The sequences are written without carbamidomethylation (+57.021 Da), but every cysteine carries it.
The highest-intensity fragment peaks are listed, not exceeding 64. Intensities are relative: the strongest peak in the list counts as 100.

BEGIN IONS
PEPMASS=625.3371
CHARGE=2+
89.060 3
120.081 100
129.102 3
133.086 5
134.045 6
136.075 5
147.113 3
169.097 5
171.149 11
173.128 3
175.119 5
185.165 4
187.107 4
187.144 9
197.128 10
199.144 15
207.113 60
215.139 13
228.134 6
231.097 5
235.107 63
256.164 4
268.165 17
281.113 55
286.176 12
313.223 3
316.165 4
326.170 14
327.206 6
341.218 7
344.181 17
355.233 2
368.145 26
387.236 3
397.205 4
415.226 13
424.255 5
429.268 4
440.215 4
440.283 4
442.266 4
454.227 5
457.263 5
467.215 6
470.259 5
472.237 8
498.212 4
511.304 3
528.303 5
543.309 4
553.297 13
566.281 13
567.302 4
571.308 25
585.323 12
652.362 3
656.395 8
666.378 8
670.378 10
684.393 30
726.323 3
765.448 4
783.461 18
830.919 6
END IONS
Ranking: {"ITEIAGVVVSFD": 0.99}
Molecular formula: C57H92N12O19; Monoisotopic mass: 1248.6602 Da; Explained intensity: 76%; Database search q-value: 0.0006; Precursor neutral mass: 1248.660 Da; Peptide ends: one end was not made by the enzyme; Order not fixed by the main ion series: I1-T2
Ions assigned: [(120.081, "imm F"), (235.107, "SF internal"), (207.113, "SF-CO internal"), (281.113, "y2"), (684.393, "b7"), (368.145, "y3"), (783.461, "b8"), (344.181, "b3"), (268.165, "VVS-H2O internal"), (199.144, "VV internal"), (326.170, "b3-H2O"), (566.281, "y5"), (215.139, "b2"), (286.176, "VVS internal"), (585.323, "b6"), (171.149, "VV-CO internal"), (197.128, "b2-H2O"), (187.144, "a2"), (656.395, "a7"), (666.378, "b7-H2O"), (341.218, "IAGV internal"), (228.134, "AGV internal"), (134.045, "y1"), (467.215, "y4"), (169.097, "VS-H2O internal"), (457.263, "b4"), (528.303, "b5"), (231.097, "TE internal"), (187.107, "VS internal"), (256.164, "GVV internal"), (765.448, "b8-H2O"), (429.268, "a4"), (355.233, "GVVV internal")]

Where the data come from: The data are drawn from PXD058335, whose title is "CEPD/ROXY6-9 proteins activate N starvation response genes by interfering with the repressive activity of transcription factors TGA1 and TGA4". The sample was obtained from Arabidopsis thaliana. The sample: strain: Col-0; material: root; treatment: biotin 150 µM, 1 h; extract: streptavidin pull-down of biotinylated proteins. Peptides were produced with trypsin as the protease. Tandem mass spectra were obtained on Q Exactive HF. Fragment m/z values are singly charged equivalents where a charge could be assigned, and as recorded otherwise.